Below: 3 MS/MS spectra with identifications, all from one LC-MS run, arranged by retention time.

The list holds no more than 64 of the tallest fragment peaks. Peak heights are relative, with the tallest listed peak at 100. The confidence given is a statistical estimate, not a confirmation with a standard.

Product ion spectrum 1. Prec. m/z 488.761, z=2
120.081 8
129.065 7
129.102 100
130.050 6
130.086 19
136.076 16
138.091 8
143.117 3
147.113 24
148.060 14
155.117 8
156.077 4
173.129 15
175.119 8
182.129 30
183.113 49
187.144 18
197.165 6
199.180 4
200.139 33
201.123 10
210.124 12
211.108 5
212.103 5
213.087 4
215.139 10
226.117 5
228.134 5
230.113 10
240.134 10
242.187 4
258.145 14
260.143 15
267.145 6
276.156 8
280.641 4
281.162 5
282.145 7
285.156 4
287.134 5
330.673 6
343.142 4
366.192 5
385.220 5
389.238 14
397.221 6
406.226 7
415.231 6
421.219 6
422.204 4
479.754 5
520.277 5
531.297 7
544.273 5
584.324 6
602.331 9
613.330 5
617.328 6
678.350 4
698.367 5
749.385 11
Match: QVAGTMKLE
P(correct): 0.99
Could also be: nothing close
PTMs: none
Cleavages seen: 5 of 8
Species: Mus musculus
Termini: one end was not made by the enzyme
What each peak is: y1-H2O 130.050; y1 148.060; a2 200.139; b2-H2O 210.124; b2-NH3 211.108; internal-AGT-H2O 212.103; b2 228.134; internal-AGT 230.113; b3-H2O 281.162; b3-NH3 282.145; y6-H2O++ 330.673; y7-H2O++ 366.192; y3 389.238; b8-H2O++ 406.226; b8++ 415.231; precursor-H2O++ 479.754; y4 520.277; y6 678.350; b7-H2O 698.367; y7 749.385

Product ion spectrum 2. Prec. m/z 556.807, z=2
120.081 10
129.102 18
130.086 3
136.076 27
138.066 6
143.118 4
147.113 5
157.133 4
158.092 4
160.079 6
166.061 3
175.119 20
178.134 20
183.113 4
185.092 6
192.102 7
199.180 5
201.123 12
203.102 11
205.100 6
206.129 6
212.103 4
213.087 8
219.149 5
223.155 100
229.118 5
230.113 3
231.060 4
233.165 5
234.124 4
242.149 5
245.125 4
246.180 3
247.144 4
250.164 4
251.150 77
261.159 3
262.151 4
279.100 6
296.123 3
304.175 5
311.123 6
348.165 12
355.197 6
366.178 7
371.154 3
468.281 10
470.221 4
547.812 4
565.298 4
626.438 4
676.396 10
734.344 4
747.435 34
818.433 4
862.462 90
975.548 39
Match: HLDATTVLSR
P(correct): 0.99
Could also be: nothing close
PTMs: none
Cleavages seen: 6 of 9
Species: Mus musculus
Termini: one end was not made by the enzyme
What each peak is: y1-NH3 158.092; y1 175.119; internal-TV-H2O 183.113; internal-TT-H2O 185.092; internal-TV 201.123; internal-TT 203.102; a2 223.155; internal-LD 229.118; y2-NH3 245.125; b2 251.150; y2 262.151; b3-H2O 348.165; b3 366.178; y6 676.396; y7 747.435; y8 862.462; y9 975.548

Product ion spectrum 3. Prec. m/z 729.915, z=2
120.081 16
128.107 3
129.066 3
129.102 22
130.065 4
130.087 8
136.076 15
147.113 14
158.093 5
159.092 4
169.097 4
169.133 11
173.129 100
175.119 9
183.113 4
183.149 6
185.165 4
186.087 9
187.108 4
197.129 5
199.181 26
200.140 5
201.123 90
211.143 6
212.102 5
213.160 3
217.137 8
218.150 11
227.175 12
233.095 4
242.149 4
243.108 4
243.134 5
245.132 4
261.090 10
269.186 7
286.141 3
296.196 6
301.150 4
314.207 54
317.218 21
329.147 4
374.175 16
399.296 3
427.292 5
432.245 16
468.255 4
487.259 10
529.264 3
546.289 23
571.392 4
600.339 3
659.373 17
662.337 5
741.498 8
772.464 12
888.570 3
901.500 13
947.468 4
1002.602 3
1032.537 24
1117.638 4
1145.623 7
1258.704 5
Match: TVLIMELINN[+0.9840]VAK
P(correct): 0.98
Could also be: nothing close
PTMs: deamidation on N10
Cleavages seen: 11 of 12
Species: Mus musculus
What each peak is: y1-H2O 129.102; y1-NH3 130.087; y1 147.113; a2 173.129; b2-H2O 183.113; internal-VL-CO 185.165; internal-LI-CO 199.181; y2-H2O 200.140; b2 201.123; internal-VL 213.160; internal-IM-CO 217.137; y2 218.150; internal-LI 227.175; internal-ME-CO 233.095; internal-EL 243.134; internal-IM 245.132; internal-ME 261.090; internal-N[+0.9840]VA 286.141; b3-H2O 296.196; b3 314.207; y3 317.218; internal-NN[+0.9840]V 329.147; internal-IME 374.175; a4 399.296; b4 427.292; y4 432.245; internal-LIME 487.259; y5-NH3 529.264; y5 546.289; y6 659.373; y7 772.464; y8 901.500; y9 1032.537; y10 1145.623; y11 1258.704

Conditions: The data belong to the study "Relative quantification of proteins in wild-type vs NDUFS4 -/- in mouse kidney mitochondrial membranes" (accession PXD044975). The biological source of the sample is Mus musculus. Experimental condition: material: kidney mitochondrial membranes; genotype: wild type; health: healthy; time: age 4-5 weeks. Cleavage enzyme: trypsin. Peptides were fragmented with HCD and the spectra were recorded on Q Exactive HF.